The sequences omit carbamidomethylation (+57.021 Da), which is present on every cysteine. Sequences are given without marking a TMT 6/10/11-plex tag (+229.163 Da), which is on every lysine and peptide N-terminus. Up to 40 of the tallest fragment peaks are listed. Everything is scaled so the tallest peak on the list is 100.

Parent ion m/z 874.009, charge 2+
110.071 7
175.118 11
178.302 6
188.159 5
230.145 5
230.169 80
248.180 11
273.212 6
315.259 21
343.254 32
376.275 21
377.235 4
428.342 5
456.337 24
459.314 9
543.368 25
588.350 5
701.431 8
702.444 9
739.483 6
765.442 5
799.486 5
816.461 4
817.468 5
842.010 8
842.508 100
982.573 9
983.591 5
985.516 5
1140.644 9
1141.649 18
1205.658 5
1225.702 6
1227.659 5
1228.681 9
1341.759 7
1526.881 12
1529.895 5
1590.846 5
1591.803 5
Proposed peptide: LLSPVQDLEM(ox)K (prob. 99%)
Observed mass: 1746.003 Da
Order not fixed by the main ion series: P4-V5, Q6-D7, L8-M10
Explained peaks:
230.169 intact tag
315.259 a1+
343.254 b1+
376.275 y1+
428.342 a2+
456.337 b2+
459.314 y2-CH4SO+
543.368 b3+
588.350 y3-CH4SO+
739.483 b5+
765.442 y4+
816.461 y5-CH4SO+
817.468 y5-CH4SO+ M+1
842.010 precursor-CH4SO++
982.573 b7+
1140.644 y8-CH4SO+

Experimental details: Species listed for the study: Homo sapiens and Mus musculus. The sample: method: TMT isobaric labelling, high pH reversed-phase fractionation, nanoLC-MS/MS DDA; fraction: fraction 3. The sample was digested using trypsin. Ion dissociation was performed by HCD.